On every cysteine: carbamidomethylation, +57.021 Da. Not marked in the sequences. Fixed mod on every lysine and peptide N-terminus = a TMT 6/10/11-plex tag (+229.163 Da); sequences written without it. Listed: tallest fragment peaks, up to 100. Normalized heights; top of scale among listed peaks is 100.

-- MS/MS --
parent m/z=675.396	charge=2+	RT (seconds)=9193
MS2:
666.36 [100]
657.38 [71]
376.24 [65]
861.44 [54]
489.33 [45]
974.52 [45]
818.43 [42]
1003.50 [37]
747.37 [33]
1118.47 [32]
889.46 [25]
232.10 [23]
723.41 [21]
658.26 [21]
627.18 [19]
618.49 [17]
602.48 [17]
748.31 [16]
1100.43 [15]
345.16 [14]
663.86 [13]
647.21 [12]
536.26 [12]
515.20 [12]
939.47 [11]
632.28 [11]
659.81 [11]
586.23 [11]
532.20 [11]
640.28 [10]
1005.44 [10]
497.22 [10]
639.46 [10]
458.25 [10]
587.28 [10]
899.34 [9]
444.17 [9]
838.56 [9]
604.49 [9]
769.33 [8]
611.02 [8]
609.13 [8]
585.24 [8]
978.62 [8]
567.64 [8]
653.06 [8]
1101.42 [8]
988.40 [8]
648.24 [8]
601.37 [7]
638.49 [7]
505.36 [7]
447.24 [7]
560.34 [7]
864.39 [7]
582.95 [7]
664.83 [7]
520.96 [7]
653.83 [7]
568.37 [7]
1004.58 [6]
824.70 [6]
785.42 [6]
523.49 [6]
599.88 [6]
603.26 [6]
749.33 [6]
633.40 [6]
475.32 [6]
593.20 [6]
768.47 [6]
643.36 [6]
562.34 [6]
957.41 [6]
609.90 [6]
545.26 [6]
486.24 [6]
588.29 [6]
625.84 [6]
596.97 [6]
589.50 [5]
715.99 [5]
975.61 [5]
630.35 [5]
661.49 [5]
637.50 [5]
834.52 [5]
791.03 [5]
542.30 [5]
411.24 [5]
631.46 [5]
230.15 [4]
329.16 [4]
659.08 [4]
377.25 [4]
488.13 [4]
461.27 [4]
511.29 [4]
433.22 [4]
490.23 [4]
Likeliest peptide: DSGAMLGLK (speculative, 35%); else DSGAMGLLK (speculative, 20%); else DSGIGSVAGK via the M+1 peak (speculative, 10%); else none of these (speculative, 35%)
Precursor neutral mass: 1348.777 Da
Peak annotations under the best match: b1 = 345.16; y1 = 376.24; y1 isotope = 377.25; a3 = 461.27; y2 = 489.33; y2 isotope = 490.23; b4-H2O = 542.30; b4 = 560.34; precursor-H2O++ = 666.36; y6 or b7 = 861.44; b8 = 974.52; b8 isotope = 975.61; y8 = 1005.44

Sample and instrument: The sample was prepared from Homo sapiens. Experimental condition: fraction: 17. The sample was digested using trypsin. Fragmentation was carried out by CID, with Orbitrap Fusion Lumos as the instrument. Fragment tolerance: 0.5 m/z.